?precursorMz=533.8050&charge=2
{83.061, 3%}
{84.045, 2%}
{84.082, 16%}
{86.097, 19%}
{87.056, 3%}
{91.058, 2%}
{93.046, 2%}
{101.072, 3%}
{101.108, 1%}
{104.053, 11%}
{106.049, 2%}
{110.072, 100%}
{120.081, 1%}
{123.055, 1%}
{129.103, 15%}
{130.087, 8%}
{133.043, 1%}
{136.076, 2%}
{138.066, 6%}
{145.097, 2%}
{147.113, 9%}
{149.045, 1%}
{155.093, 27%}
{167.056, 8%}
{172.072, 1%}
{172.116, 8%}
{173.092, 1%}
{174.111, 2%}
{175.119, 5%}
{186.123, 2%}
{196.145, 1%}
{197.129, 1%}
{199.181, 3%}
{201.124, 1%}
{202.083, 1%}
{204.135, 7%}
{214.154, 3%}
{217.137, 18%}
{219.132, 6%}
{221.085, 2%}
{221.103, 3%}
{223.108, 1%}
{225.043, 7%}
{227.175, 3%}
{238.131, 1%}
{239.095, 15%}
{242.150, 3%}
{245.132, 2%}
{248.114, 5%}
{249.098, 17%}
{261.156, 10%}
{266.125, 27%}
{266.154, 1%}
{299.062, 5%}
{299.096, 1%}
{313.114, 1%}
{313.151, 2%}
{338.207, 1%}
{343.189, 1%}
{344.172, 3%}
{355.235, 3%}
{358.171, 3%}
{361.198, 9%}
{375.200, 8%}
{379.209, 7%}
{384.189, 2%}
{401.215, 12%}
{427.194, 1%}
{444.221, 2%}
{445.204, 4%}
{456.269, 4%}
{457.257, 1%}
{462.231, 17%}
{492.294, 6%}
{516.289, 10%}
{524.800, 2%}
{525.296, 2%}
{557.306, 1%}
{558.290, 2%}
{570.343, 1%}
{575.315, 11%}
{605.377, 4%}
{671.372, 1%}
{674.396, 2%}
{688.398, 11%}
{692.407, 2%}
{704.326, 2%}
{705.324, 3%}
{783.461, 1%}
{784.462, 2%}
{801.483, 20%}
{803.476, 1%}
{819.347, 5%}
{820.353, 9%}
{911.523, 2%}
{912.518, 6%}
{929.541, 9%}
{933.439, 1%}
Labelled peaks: 147.113 y1 +K, 204.135 y2 +G, 261.156 y3 +G, 375.200 y4 +N, 462.231 y5 +S, 575.315 y6 +L, 688.398 y7 +L, 801.483 y8 +L, 929.541 y9 +Q, 266.125 b2 +HQ, 379.209 b3 +L, 492.294 b4 +L, 605.377 b5 +L, 692.407 b6 +S, 129.103 y1-H2O, 130.087 y1-NH3, 186.123 y2-H2O, 358.171 y4-NH3, 444.221 y5-H2O, 445.204 y5-NH3, 223.108 y5-NH3++, 557.306 y6-H2O, 558.290 y6-NH3, 671.372 y7-NH3, 784.462 y8-NH3, 912.518 y9-NH3, 456.269 y9-H2O++, 248.114 b2-H2O, 249.098 b2-NH3, 361.198 b3-H2O, 674.396 b6-H2O, 238.131 a2, 524.800 precursor-H2O++, 525.296 precursor-NH3++, 172.072 internal NG, 199.181 internal LL-CO, 201.124 internal LS, 202.083 internal SN, 214.154 internal QL-CO, 227.175 internal LL, 242.150 internal QL, 355.235 internal QLL, 84.045 immonium Q-NH3, 84.082 immonium K-NH3, 86.097 immonium L/I, 87.056 immonium N, 101.072 immonium Q, 101.108 immonium K, 110.072 immonium H
Candidate: HQLLLSNGGK
Match confidence: 99%
Chemical formula: C46H79N15O14 | Theoretical neutral mass: 1065.5931 Da | Explained intensity: 66% | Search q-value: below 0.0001 | Measured neutral mass: 1065.595 Da | Order taken from the database: none

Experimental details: Cleaved with trypsin. For these spectra the fragmentation method was HCD.